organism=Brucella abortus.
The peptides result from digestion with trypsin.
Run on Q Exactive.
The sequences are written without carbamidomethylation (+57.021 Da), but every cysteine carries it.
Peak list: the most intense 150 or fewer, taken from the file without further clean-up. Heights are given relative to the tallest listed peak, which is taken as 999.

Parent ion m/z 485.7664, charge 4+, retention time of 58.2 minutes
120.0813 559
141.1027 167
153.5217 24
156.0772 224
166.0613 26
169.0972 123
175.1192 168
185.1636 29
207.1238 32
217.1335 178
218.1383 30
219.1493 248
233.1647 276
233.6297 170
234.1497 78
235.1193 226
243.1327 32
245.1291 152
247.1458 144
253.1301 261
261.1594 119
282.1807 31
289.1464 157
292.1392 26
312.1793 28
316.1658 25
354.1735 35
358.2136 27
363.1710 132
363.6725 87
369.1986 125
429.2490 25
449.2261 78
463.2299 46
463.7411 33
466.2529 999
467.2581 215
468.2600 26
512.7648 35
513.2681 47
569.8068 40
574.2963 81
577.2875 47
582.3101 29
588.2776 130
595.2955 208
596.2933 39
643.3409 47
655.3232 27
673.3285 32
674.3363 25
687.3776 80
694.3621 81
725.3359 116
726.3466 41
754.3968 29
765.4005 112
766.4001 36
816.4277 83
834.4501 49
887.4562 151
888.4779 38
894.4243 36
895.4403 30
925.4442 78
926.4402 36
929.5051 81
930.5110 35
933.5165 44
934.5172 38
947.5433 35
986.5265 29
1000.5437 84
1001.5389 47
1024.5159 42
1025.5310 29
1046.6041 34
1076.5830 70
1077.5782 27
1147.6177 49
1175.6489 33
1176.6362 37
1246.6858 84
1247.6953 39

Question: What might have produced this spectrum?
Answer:
- VFLPHPEILEAVEPGHR, 99%

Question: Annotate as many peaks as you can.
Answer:
m/z 120.0813: imm. F
m/z 175.1192: y1
m/z 207.1238: internal-PH-CO
m/z 219.1493: a2
m/z 233.1647: internal-FL-CO
m/z 233.6297: y4 2+
m/z 235.1193: internal-PH
m/z 243.1327: internal-EI
m/z 247.1458: b2
m/z 261.1594: internal-FL
m/z 289.1464: y5-H2O 2+
m/z 292.1392: internal-PGH
m/z 312.1793: y2
m/z 358.2136: internal-FLP
m/z 369.1986: y3
m/z 449.2261: y4-NH3
m/z 466.2529: y4
m/z 467.2581: y4 13C
m/z 468.2600: y4 13C2
m/z 574.2963: internal-PHPEI
m/z 577.2875: y5-H2O
m/z 582.3101: internal-PEILE
m/z 595.2955: y5
m/z 596.2933: y5 13C
m/z 694.3621: y6
m/z 765.4005: y7
m/z 766.4001: y7 13C
m/z 933.5165: b8
m/z 934.5172: b8 13C
m/z 1046.6041: b9
m/z 1175.6489: b10
m/z 1246.6858: b11
m/z 1247.6953: b11 13C

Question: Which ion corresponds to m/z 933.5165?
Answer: mz=933.5165; ion=b8; description=the first 8 residues (VFLPHPEI), charge 1+

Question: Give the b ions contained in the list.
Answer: b2, b8, b9, b10 and b11.